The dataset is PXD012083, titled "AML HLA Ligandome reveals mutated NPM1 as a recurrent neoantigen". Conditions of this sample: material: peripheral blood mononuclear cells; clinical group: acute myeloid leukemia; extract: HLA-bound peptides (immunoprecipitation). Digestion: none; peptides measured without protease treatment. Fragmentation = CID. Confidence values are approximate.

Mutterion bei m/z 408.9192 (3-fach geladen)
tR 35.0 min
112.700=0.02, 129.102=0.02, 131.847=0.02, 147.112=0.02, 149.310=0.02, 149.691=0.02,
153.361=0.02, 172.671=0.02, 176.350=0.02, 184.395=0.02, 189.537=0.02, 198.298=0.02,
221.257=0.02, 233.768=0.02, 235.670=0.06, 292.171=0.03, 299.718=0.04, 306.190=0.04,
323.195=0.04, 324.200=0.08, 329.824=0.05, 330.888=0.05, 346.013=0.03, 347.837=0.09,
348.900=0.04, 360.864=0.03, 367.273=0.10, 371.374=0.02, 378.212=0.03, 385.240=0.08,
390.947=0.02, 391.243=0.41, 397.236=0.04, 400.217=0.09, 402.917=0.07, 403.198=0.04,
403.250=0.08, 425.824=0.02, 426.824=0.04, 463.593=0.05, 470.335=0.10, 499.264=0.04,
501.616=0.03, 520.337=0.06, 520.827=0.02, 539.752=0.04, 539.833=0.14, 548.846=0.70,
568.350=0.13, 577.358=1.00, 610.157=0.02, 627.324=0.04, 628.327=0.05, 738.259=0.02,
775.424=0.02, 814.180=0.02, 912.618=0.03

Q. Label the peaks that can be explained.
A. 147.112 y1 | 470.335 y4 | 235.670 y4++ | 299.718 y5++ | 520.337 y9++ | 548.846 y10++ | 577.358 y11++ | 385.240 y11+++ | 627.324 b7 | 378.212 b8++ | 129.102 y1-H2O | 568.350 y11-H2O++ | 402.917 p-H2O+++ | 403.250 p-H2O+++ M+1

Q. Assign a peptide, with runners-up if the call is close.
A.
#1 AGGGRIDKPILK - 99%